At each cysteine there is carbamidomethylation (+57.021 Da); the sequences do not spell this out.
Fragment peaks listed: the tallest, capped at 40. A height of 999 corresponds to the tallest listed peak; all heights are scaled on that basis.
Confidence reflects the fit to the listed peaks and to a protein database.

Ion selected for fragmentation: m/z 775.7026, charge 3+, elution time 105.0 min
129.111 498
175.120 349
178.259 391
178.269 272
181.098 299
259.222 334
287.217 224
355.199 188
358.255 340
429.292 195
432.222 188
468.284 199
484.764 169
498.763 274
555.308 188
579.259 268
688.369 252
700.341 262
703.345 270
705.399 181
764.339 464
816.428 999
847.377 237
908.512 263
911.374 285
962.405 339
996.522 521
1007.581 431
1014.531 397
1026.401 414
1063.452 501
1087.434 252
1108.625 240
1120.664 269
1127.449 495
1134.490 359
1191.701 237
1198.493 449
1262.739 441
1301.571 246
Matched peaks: 175.12 = y1 +R, 432.22 = y3 +QE, 579.26 = y4 +M[Oxidation], 764.34 = y6 +GQ, 911.37 = y7 +M[Oxidation], 1026.40 = y8 +D, 1127.45 = y9 +T, 1198.49 = y10 +A, 468.28 = b5, 688.37 = b7 +GY, 816.43 = b8 +Q, 1014.53 = b10 +PT, 700.34 = y6-CH4SO, 847.38 = y7-CH4SO, 962.41 = y8-CH4SO, 1063.45 = y9-CH4SO, 1134.49 = y10-CH4SO, 996.52 = b10-H2O, 355.20 = int. PSAV
Best hit: IPSAVGYQPTLATDM[Oxidation]GQM[Oxidation]QER (confidence 99%)
Modified residues: oxidation on M15 and oxidation on M18
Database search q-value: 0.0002
Protein's organism: Rhizobium etli
Order not shown by the fragments: I1-V5, G6-Y7, P9-T10, G16-Q17, Q19-E20

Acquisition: Sample origin: Rhizobium etli CFN 42. Protein digestion was performed with trypsin. Instrument: LTQ; fragmentation: HCD.